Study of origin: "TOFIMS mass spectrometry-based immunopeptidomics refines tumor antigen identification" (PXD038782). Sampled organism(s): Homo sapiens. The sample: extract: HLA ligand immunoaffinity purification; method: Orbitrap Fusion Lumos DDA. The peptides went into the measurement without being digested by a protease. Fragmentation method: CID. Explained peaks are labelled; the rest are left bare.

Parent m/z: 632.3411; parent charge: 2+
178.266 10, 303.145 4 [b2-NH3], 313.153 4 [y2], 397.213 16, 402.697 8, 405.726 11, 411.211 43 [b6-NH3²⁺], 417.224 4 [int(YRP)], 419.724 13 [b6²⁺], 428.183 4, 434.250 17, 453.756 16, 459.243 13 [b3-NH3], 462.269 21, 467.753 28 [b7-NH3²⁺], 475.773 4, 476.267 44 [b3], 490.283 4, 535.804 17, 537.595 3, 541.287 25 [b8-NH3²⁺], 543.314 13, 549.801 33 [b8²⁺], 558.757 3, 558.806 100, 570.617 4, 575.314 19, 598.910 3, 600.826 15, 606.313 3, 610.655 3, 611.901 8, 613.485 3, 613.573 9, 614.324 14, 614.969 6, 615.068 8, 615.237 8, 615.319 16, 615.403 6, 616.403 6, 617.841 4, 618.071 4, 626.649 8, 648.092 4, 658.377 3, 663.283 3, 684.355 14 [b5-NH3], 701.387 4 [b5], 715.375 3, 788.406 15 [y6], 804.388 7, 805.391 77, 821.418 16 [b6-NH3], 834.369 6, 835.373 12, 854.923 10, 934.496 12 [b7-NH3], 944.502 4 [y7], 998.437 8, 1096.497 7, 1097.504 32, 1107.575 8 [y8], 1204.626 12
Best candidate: RYRPQHIFF
Est. probability: 0.99
Modifications: none
Calculated monoisotopic mass: 1262.6673 Da
Error: +0.3 ppm
Share of listed intensity explained: 33%
Cleavages seen: 7 of 8
Protein's organism: Homo sapiens
Measured neutral mass: 1262.668 Da
Order not fixed by the main ion series: P4-Q5